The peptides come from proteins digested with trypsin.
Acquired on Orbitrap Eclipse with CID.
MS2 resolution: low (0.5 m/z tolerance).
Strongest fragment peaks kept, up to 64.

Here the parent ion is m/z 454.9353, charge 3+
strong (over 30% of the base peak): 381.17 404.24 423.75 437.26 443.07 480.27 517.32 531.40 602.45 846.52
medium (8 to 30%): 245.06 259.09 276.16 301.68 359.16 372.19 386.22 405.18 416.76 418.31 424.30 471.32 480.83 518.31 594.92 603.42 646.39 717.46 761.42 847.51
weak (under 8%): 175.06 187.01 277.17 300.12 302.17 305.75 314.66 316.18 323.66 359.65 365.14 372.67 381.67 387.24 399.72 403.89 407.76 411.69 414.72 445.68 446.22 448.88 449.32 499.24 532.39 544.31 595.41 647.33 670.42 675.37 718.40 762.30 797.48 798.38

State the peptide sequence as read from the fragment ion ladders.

Taking the precursor at m/z 454.9353 with its charge of 3+, we get a neutral mass of 1361.784 Da.

y ladder as read from the C-terminus, with water plus a proton (19.018) as the base:
y1 175.06: +156.04 = R
y2 276.16: +101.10 = T
y3 404.24: +128.08 = Q
y4 517.32: +113.08 = L/I
y5 646.39: +129.07 = E
y6 761.42: +115.03 = D
Gap from the last y ion to MH+: 601.37 = a gap that fits C(+57.02) + H, after taking off the terminal +304.21 (order open)

b ladder (N-terminus first), start = proton (1.007):
b1 418.31: +417.30 = L/I with the terminal +304.21
b2 531.40: +113.09 = L/I
b3 602.45: +71.05 = A
b4 717.46: +115.01 = D
b5 846.52: +129.06 = E

[TMTpro]-LLADEIQTR is the matched peptide, and its calculated mass is 1361.784 Da. Telling L from I takes more than these masses.

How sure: 99%
Fragment ions: y1 at 175.06, y2 at 276.16, y3 at 404.24, y4 at 517.32, y5 at 646.39, y5(2+) at 323.66, y6 at 761.42, y6(2+) at 381.17, y7(2+) at 416.76, b1 at 418.31, b2 at 531.40, b3 at 602.45, b3(2+) at 301.68, b4 at 717.46, b4(2+) at 359.16, b5 at 846.52, b5(2+) at 423.75, b6(2+) at 480.27, b7(2+) at 544.31, b8(2+) at 594.92, y3-H2O at 386.22, y6-H2O(2+) at 372.19, b6-H2O(2+) at 471.32, y4(2+) or y2-NH3 at 259.09, y3 iso1 at 405.18, y4 iso1 at 518.31, b2 iso1 at 532.39, b3 iso1 at 603.42, y5 iso1 at 647.33, b4 iso1 at 718.40, y6 iso1 at 762.30, b5 iso1 at 847.51